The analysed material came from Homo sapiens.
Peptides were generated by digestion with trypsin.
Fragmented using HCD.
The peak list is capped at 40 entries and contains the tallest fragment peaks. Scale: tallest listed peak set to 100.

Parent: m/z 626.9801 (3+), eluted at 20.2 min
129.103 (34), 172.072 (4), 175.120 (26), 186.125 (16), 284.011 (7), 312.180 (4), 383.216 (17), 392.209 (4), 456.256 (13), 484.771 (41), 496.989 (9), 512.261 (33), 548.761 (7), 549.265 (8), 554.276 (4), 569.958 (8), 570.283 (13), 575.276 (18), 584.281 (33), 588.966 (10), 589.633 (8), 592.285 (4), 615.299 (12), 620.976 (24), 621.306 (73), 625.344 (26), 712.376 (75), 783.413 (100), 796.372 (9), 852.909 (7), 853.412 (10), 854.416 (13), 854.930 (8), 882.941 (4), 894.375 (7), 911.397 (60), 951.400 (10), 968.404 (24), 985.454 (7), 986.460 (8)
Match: NGPERGGQDGKASLEAHR
Posterior probability: 0.99
Also possible: -
Modifications: none | Formula: C75H123N29O28 | Matched intensity: 82% | Bond coverage: 13 of 17 | Order not fixed by the main ion series: P3-R5, G6-Q8
What each peak is: 783.413 y7, 712.376 y6, 621.306 precursor-NH3^3, 911.397 b9, 484.771 y9^2, 584.281 b12^2, 512.261 y4, 175.120 y1, 625.344 y5, 620.976 precursor-H2O^3, 575.276 b12-H2O^2, 383.216 y3, 186.125 internal GK, 456.256 y8^2, 588.966 y17^3, 853.412 b17^2+i, 951.400 b10-NH3, 796.372 b8, 569.958 y16^3, 549.265 b11^2+i, 852.909 b17^2, 548.761 b11^2, 894.375 b9-NH3, 312.180 y2, 172.072 b2, 392.209 y7^2, 554.276 b5, 882.941 y17^2